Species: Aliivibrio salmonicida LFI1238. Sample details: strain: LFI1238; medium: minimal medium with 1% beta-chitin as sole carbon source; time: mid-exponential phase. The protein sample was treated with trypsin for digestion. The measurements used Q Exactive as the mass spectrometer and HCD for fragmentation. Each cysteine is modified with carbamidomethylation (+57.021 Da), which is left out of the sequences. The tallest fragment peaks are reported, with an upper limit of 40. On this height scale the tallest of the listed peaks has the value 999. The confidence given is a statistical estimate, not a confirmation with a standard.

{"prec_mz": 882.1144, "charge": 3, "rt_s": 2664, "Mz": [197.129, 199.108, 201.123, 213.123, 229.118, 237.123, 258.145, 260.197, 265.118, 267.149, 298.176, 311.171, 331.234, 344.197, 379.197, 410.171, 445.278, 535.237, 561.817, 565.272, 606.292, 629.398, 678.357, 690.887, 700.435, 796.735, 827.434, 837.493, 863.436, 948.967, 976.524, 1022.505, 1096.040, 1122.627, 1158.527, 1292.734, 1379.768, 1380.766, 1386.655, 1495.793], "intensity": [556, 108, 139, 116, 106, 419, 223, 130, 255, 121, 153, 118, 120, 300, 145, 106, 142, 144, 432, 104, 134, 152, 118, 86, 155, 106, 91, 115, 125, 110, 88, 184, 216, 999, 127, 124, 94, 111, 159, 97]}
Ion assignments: 260.197 y2 | 331.234 y3 | 445.278 y4 | 629.398 y6 | 700.435 y7 | 837.493 y8 | 1122.627 y11 | 561.817 y11++ | 1292.734 y13 | 1379.768 y14 | 948.967 y19++ | 1022.505 y20++ | 1096.040 y21++ | 258.145 b3 | 863.436 b8 | 197.129 int. PV | 199.108 int. TP | 201.123 int. VT | 298.176 int. VTP | 344.197 int. PVF | 410.171 int. FFD | 565.272 int. PSTHAA | 606.292 int. PVFFD | 1380.766 y14 13C
Proposed peptide: GVTPVFFDESADSGLPSTHAAINALK, 0.99
Error: +1.3 ppm
Backbone bonds with an ion: 14 of 25
Protein match: Pyruvate kinase (pykA, B6ERK0)
Position in protein: 422-447
Order not fixed by the main ion series: G1-T3, P4-V5, E9-D12, G14-L15, P16-T18, A21-I22, L25-K26